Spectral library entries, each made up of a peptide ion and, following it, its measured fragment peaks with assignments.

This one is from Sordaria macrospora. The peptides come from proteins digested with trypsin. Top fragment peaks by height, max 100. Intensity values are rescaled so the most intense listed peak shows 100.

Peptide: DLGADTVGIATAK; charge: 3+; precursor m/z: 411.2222
1) 86.09: 90 "imm(L/I)"
2) 88.04: 4 "a1"
3) 101.07: 12 "internal GA-CO"
4) 110.07: 8
5) 110.30: 2
6) 110.61: 2
7) 120.08: 25
8) 126.45: 3
9) 126.47: 5
10) 126.49: 3
11) 129.07: 11 "internal GA"
12) 129.10: 21 "y1-H2O"
13) 130.09: 5 "y1-NH3"
14) 136.08: 11
15) 141.10: 12
16) 143.12: 23 "internal LG-CO"
17) 145.06: 2
18) 147.11: 19 "y1"
19) 159.09: 3
20) 171.11: 12 "internal LG"
21) 173.06: 3
22) 173.09: 5 "internal AT"
23) 173.13: 15
24) 175.12: 15
25) 183.11: 5
26) 183.17: 3
27) 187.11: 26 "y4-NH3++"
28) 187.14: 6
29) 199.18: 4
30) 201.12: 90 "a2"
31) 215.08: 11
32) 215.90: 2
33) 217.08: 8 "internal DT"
34) 218.15: 18 "y2"
35) 219.67: 2
36) 226.12: 7 "internal ATA-H2O"
37) 229.12: 18 "b2"
38) 232.14: 6
39) 242.15: 6 "internal LGA"
40) 244.09: 5 "internal GAD"
41) 244.13: 3 "internal ATA"
42) 270.15: 3
43) 272.17: 3
44) 286.14: 12 "b3"
45) 301.84: 3
46) 305.16: 6
47) 310.17: 3
48) 312.12: 3
49) 319.20: 18 "y3"
50) 322.19: 7
51) 325.19: 3
52) 327.13: 10
53) 344.16: 3
54) 345.14: 10 "internal GADT"
55) 345.22: 5
56) 357.18: 13 "b4"
57) 372.23: 5 "y4-H2O"
58) 390.23: 40 "y4"
59) 396.22: 10
60) 426.20: 5
61) 435.27: 18
62) 472.21: 4 "b5"
63) 503.32: 6 "y5"
64) 522.30: 30
65) 536.32: 6
66) 542.33: 5 "y6-H2O"
67) 550.30: 81 "y12-NH3++"
68) 555.24: 10 "b6-H2O"
69) 560.25: 3
70) 560.34: 100 "y6"
71) 573.25: 17 "b6"
72) 579.29: 5
73) 593.35: 6
74) 607.36: 22
75) 649.36: 8
76) 659.40: 13 "y7"
77) 708.40: 10
78) 760.45: 5 "y8"
Confidence in the match: 0.99

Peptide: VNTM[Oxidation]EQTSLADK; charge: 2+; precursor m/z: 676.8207
1) 99.96: 4
2) 102.06: 4 "imm(E)"
3) 110.07: 5
4) 126.45: 6
5) 126.47: 7
6) 126.49: 9
7) 127.09: 7
8) 129.10: 72 "y1-H2O"
9) 130.09: 16 "y1-NH3"
10) 136.08: 32
11) 147.11: 34 "y1"
12) 155.08: 17
13) 167.08: 10
14) 169.10: 11
15) 169.84: 4
16) 171.08: 6
17) 175.12: 10
18) 185.09: 10
19) 186.12: 11 "a2"
20) 187.14: 5
21) 188.10: 5 "internal NT-CO"
22) 197.09: 20 "b2-NH3"
23) 201.12: 7 "internal SL"
24) 207.11: 25
25) 214.05: 9
26) 214.12: 62 "b2"
27) 216.10: 11 "internal NT"
28) 217.08: 4
29) 226.12: 7
30) 231.08: 5 "internal TM[Oxidation]-H2O"
31) 249.09: 18 "internal TM[Oxidation]"
32) 262.14: 55 "y2"
33) 315.17: 19 "b3"
34) 333.18: 52 "y3"
35) 424.18: 12
36) 442.19: 11
37) 446.26: 21 "y4"
38) 487.74: 7 "y9-CH4SO++"
39) 505.93: 11
40) 515.27: 6
41) 519.74: 7 "y9++"
42) 529.26: 9
43) 533.29: 29 "y5"
44) 538.27: 8 "y10-CH4SO++"
45) 561.27: 7 "y10-H2O++"
46) 570.26: 22 "y10++"
47) 586.29: 8
48) 609.76: 6
49) 616.32: 7 "y6-H2O"
50) 618.29: 49 "y11-H2O++"
51) 618.78: 19 "y11-NH3++"
52) 627.30: 8 "y11++"
53) 634.34: 56 "y6"
54) 635.80: 9
55) 636.29: 8
56) 644.80: 22
57) 659.28: 6
58) 661.83: 6
59) 716.33: 8
60) 745.37: 11 "y7-NH3"
61) 758.40: 40
62) 762.40: 36 "y7"
63) 822.42: 23
64) 855.39: 11
65) 891.45: 100 "y8"
66) 974.47: 30
67) 1038.48: 38 "y9"
68) 1075.52: 36
69) 1139.53: 50 "y10"
70) 1253.54: 11
71) 1264.53: 25
72) 1334.61: 27
73) 1744.87: 27
Confidence in the match: 0.99

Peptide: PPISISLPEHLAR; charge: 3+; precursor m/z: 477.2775
1) 110.07: 10 "imm(H)"
2) 126.06: 3
3) 167.12: 2 "a2"
4) 173.13: 11 "internal IS-CO"
5) 175.12: 6 "y1"
6) 183.15: 22 "internal PI-CO"
7) 195.11: 1 "b2"
8) 196.75: 2
9) 199.11: 3 "internal PE-CO"
10) 201.12: 5 "internal IS"
11) 211.14: 7 "internal PI"
12) 227.10: 3 "internal PE"
13) 246.16: 5 "y2"
14) 248.65: 15 "y4++"
15) 251.15: 1 "internal HL"
16) 270.15: 4 "internal SIS-H2O"
17) 280.17: 4 "internal PIS-H2O"
18) 288.16: 4 "internal SIS"
19) 296.20: 2
20) 298.18: 8 "internal PIS"
21) 308.20: 5 "b3"
22) 343.69: 3
23) 359.24: 12 "y3"
24) 377.22: 2 "b4-H2O"
25) 383.23: 2
26) 393.25: 3
27) 395.23: 5 "b4"
28) 401.24: 1 "internal ISIS"
29) 444.93: 4 "y12+++"
30) 480.30: 2
31) 490.30: 4 "b5-H2O"
32) 496.30: 27 "y4"
33) 498.29: 2 "internal PISIS"
34) 508.31: 5 "b5"
35) 513.34: 1
36) 518.30: 1 "y9++"
37) 536.29: 2 "b10++"
38) 559.32: 1
39) 567.35: 1 "a6"
40) 577.33: 14 "b6-H2O"
41) 595.35: 14 "b6"
42) 607.33: 2 "y5-H2O"
43) 614.35: 1
44) 625.34: 15 "y5"
45) 662.42: 1
46) 666.89: 2 "y12++"
47) 680.43: 6 "a7"
48) 690.42: 4 "b7-H2O"
49) 705.37: 2 "y6-NH3"
50) 708.43: 9 "b7"
51) 722.39: 100 "y6"
52) 727.43: 1
53) 835.48: 6 "y7"
54) 922.51: 26 "y8"
55) 934.53: 3 "b9"
56) 1035.59: 3 "y9"
57) 1122.63: 24 "y10"
58) 1429.82: 13 "parent"
Confidence in the match: 0.99

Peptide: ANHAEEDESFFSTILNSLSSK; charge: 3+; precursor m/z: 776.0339
1) 175.12: 3
2) 183.11: 2
3) 183.15: 4
4) 185.06: 4
5) 187.14: 10 "internal TI-CO"
6) 197.13: 4 "internal TI-H2O"
7) 199.07: 3
8) 199.18: 3
9) 202.08: 8 "internal NS"
10) 207.11: 9 "internal SF-CO"
11) 212.07: 4
12) 215.14: 7 "internal TI"
13) 221.13: 3
14) 230.08: 65
15) 231.11: 2
16) 234.15: 11 "y2"
17) 235.11: 6 "internal SF"
18) 245.08: 4 "internal ED"
19) 267.15: 2
20) 284.16: 2
21) 297.16: 3 "internal LNS-H2O"
22) 298.14: 2
23) 300.14: 3
24) 301.84: 7
25) 315.17: 11 "internal LNS"
26) 318.14: 3
27) 321.18: 27 "y3"
28) 323.14: 7 "b3"
29) 325.15: 2
30) 332.12: 2
31) 343.16: 13
32) 358.18: 2
33) 381.18: 3
34) 389.22: 2
35) 391.16: 2
36) 394.18: 8 "b4"
37) 408.19: 2
38) 409.17: 11
39) 410.24: 4
40) 420.23: 9
41) 426.20: 31
42) 427.19: 11
43) 429.22: 3
44) 434.26: 12 "y4"
45) 444.21: 12
46) 460.19: 4
47) 483.69: 2
48) 492.19: 4 "b9++"
49) 521.29: 19 "y5"
50) 523.23: 9 "b5"
51) 528.24: 2
52) 533.31: 2
53) 534.20: 2
54) 545.27: 2
55) 565.72: 2 "b10++"
56) 573.27: 2
57) 582.22: 2
58) 604.34: 4
59) 618.31: 5 "y6-NH3"
60) 635.34: 47 "y6"
61) 652.27: 6 "b6"
62) 702.33: 2
63) 713.40: 3
64) 731.41: 5
65) 748.28: 2
66) 748.42: 100 "y7"
67) 750.42: 14
68) 751.40: 3
69) 767.29: 13 "b7"
70) 860.49: 2
71) 861.50: 25 "y8"
72) 868.37: 2
73) 896.33: 21 "b8"
74) 897.52: 46
75) 901.42: 9
76) 948.32: 3
77) 961.53: 91
78) 963.56: 22
79) 964.55: 4
80) 965.37: 32
81) 966.36: 38
82) 983.37: 41 "b9"
83) 1013.56: 4
84) 1014.56: 8
85) 1032.55: 5 "y10-NH3"
86) 1044.59: 16
87) 1049.58: 49 "y10"
88) 1085.45: 3
89) 1108.59: 31
90) 1112.42: 47 "b10-H2O"
91) 1130.43: 29 "b10"
92) 1145.63: 20
93) 1161.61: 4
94) 1196.64: 19 "y11"
95) 1209.65: 16
96) 1210.64: 24
97) 1278.50: 4
98) 1347.51: 4 "b12-NH3"
99) 1430.56: 4
100) 1616.79: 3
Confidence in the match: 0.99

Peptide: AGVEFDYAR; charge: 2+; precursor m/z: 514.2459
1) 72.08: 100 "imm(V)"
2) 74.06: 1
3) 84.04: 8 "imm(E-H2O)"
4) 84.08: 6
5) 85.10: 1
6) 86.10: 25
7) 88.04: 2 "imm(D)"
8) 101.07: 28 "a2"
9) 102.06: 6 "imm(E)"
10) 120.08: 4 "imm(F)"
11) 126.46: 1
12) 129.07: 12 "b2"
13) 129.10: 24 "internal GV-CO"
14) 130.09: 3
15) 133.04: 15
16) 136.08: 7 "imm(Y)"
17) 141.10: 2
18) 146.09: 6
19) 147.11: 7
20) 157.10: 8 "internal GV"
21) 157.13: 8
22) 169.10: 3
23) 171.08: 2
24) 173.13: 2
25) 175.07: 2
26) 175.12: 14 "y1"
27) 180.08: 4
28) 181.06: 1
29) 182.04: 6
30) 183.11: 9
31) 185.13: 2
32) 198.09: 3
33) 198.13: 7
34) 200.14: 5 "a3"
35) 201.12: 16 "internal VE-CO"
36) 217.08: 1
37) 226.13: 8
38) 228.13: 13 "b3"
39) 229.12: 18 "internal VE"
40) 231.11: 5
41) 242.15: 3
42) 244.07: 1
43) 246.16: 6 "y2"
44) 248.16: 2
45) 257.10: 2
46) 260.20: 1
47) 263.07: 2
48) 273.07: 1
49) 276.17: 3
50) 286.14: 3 "internal GVE"
51) 288.12: 1
52) 289.10: 3
53) 294.14: 1
54) 301.81: 10
55) 322.19: 4
56) 325.19: 1
57) 326.19: 5
58) 329.18: 1 "a4"
59) 353.18: 13
60) 357.18: 2 "b4"
61) 371.21: 2
62) 374.13: 2
63) 392.19: 2 "y3-NH3"
64) 393.25: 12
65) 405.20: 1
66) 409.22: 31 "y3"
67) 423.21: 2
68) 449.24: 13
69) 482.25: 1
70) 506.23: 1 "y4-H2O"
71) 517.21: 2
72) 524.25: 23 "y4"
73) 564.81: 3
74) 565.27: 2
75) 579.20: 6
76) 602.35: 2
77) 603.31: 7
78) 647.34: 3
79) 654.28: 2
80) 671.31: 56 "y5"
81) 683.34: 1
82) 704.28: 1
83) 707.36: 52
84) 712.30: 2
85) 717.41: 1
86) 765.42: 2
87) 782.35: 13
88) 800.36: 59 "y6"
89) 831.42: 2
90) 832.42: 2
91) 899.42: 4
92) 956.44: 4 "y8"
Confidence in the match: 0.99